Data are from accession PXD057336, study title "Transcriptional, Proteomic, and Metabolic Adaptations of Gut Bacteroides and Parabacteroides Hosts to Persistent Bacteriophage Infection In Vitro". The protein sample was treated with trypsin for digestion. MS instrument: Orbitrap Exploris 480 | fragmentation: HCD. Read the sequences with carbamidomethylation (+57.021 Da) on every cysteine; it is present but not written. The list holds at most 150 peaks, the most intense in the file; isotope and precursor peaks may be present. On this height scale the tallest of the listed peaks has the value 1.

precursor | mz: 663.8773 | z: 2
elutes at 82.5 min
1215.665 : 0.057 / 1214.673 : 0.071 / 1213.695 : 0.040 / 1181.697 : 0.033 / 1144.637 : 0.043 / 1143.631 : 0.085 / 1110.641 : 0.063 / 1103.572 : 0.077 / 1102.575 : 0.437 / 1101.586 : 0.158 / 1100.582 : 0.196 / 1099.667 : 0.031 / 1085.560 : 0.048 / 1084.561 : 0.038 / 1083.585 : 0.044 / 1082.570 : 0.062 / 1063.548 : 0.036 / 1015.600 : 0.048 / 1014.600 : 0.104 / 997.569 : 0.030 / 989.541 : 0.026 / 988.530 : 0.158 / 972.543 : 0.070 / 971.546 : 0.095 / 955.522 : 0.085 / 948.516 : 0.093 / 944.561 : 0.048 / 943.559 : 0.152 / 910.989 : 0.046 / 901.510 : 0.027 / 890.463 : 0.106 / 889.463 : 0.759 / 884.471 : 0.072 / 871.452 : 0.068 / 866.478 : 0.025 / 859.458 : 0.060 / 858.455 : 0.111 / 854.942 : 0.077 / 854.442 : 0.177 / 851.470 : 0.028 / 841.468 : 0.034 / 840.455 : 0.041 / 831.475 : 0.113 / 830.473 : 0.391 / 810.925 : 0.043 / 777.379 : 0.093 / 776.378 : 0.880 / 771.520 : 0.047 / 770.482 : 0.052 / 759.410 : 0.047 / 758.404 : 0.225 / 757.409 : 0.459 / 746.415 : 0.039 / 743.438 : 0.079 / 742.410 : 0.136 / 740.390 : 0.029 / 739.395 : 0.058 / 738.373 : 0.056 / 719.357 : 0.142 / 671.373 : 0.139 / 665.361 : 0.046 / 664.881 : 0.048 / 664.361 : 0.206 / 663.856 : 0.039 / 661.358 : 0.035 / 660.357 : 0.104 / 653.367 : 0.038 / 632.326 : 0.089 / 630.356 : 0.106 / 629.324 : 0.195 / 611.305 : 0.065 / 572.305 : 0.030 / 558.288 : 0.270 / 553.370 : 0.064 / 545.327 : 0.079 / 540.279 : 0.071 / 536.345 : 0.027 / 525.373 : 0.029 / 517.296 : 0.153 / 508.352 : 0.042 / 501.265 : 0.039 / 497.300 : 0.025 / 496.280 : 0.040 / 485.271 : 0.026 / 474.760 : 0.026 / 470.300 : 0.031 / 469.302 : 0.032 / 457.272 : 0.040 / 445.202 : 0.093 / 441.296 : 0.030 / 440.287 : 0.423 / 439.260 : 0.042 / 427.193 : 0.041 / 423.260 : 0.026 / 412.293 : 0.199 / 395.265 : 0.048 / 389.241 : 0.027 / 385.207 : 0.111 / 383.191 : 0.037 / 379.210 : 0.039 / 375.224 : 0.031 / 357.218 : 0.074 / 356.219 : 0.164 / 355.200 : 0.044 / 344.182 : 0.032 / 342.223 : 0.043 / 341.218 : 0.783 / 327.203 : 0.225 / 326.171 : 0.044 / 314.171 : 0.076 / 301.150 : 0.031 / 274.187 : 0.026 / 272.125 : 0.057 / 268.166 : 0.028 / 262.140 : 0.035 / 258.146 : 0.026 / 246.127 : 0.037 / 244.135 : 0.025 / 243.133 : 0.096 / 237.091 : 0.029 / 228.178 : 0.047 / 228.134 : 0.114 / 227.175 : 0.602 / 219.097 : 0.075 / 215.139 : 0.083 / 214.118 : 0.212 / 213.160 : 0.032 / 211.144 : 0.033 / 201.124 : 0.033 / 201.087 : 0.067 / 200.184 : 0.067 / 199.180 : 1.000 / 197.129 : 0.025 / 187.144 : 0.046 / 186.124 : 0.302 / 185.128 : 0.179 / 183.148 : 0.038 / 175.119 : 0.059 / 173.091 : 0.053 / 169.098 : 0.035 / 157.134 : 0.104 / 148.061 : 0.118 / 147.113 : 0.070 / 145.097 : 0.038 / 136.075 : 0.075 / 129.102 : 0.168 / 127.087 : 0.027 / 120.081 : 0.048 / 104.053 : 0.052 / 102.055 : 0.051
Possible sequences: {"IIELTPN(deam)GIIDK": "confident"}
Molecular formula: C60H103N13O20; Calculated monoisotopic mass: 1325.7442 Da; Error: -3.2 ppm; Matched intensity: 26%; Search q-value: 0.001; Order taken from the database: G8-I9
Explained peaks: 199.18: a2 | 227.18: b2 | 757.41: y7 | 1100.58: y10 | 129.10: y1-H2O | 356.22: b3 | 1101.59: y10 isotope | 858.46: y8 | 660.36: y6 | 971.55: y9 | 545.33: y5 | 357.22: y3-H2O | 147.11: y1 | 972.54: y9 isotope | 200.18: a2 isotope | 611.31: internal-PN(deam)GIID | 1082.57: y10-H2O | 859.46: y8 isotope | 739.40: y7-H2O | 102.06: Imm-E | 228.18: b2 isotope | 326.17: internal-ELT-H2O | 840.46: y8-H2O | 496.28: internal-PN(deam)GII | 379.21: y7^2+ | 383.19: internal-PN(deam)GI | 262.14: y2 | 661.36: y6 isotope | 344.18: internal-ELT | 469.30: b4 | 470.30: y4-H2O | 375.22: y3